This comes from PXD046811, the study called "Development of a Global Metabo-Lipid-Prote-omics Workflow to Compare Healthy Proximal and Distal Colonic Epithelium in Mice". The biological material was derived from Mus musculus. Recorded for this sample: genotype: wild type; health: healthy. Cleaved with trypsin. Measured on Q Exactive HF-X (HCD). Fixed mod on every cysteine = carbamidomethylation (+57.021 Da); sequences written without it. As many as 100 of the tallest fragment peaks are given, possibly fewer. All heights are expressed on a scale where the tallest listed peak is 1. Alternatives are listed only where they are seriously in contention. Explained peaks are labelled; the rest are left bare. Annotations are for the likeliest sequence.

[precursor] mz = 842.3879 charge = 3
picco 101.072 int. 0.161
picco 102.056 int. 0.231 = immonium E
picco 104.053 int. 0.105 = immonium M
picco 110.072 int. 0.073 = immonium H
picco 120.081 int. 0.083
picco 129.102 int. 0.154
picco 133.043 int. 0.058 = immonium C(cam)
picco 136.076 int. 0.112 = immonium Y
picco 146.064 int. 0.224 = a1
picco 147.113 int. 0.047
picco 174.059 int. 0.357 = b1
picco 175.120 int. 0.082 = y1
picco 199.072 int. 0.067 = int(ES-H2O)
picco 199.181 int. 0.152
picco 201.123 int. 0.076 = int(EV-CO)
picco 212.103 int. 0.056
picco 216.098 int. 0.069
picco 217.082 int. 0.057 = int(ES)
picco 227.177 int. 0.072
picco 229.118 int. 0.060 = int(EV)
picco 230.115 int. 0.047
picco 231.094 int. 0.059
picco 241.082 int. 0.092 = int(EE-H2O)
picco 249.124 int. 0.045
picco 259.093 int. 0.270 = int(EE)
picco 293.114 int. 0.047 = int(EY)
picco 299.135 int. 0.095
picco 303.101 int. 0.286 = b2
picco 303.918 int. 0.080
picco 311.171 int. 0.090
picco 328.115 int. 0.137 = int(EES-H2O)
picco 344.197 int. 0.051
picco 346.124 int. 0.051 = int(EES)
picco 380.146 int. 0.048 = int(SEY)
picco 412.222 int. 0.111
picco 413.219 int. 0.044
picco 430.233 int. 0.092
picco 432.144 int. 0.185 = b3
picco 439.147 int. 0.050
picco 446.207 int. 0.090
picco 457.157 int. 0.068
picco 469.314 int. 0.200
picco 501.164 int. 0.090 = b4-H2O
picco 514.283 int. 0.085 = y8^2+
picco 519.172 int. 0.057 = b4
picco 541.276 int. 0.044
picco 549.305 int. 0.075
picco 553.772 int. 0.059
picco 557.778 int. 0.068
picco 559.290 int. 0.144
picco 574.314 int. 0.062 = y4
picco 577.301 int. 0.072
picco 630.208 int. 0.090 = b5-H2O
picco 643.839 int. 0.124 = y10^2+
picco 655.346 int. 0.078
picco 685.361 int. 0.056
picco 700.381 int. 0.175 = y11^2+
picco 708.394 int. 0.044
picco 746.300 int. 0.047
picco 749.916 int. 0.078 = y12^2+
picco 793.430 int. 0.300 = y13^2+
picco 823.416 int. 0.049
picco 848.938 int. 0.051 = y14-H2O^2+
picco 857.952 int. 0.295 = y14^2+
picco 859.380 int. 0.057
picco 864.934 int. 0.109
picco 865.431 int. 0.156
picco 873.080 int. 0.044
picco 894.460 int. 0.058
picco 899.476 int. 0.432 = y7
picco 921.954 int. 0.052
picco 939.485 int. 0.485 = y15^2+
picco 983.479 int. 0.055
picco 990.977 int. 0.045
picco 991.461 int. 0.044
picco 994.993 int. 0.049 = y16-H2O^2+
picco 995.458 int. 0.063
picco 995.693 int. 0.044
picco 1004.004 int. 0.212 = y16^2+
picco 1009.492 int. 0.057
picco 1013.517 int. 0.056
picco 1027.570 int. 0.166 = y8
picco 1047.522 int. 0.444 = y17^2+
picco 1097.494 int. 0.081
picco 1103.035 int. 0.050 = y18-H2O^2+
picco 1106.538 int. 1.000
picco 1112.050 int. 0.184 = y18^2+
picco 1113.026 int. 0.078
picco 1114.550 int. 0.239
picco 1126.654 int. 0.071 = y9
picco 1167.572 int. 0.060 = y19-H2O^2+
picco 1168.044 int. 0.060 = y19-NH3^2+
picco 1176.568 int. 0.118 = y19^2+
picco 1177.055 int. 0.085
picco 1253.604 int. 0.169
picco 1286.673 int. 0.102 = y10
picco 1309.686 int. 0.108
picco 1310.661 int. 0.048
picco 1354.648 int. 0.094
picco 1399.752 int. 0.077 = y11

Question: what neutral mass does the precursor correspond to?
Mass (neutral) 2524.142 Da, computed as (m/z − 1.00728) × 3.

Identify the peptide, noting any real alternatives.
(ac)-MEESEYESVLCVKPEVHVYR [90%]

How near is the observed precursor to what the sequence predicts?
The m/z should be 842.3944 in theory, so the error is -7.7 ppm.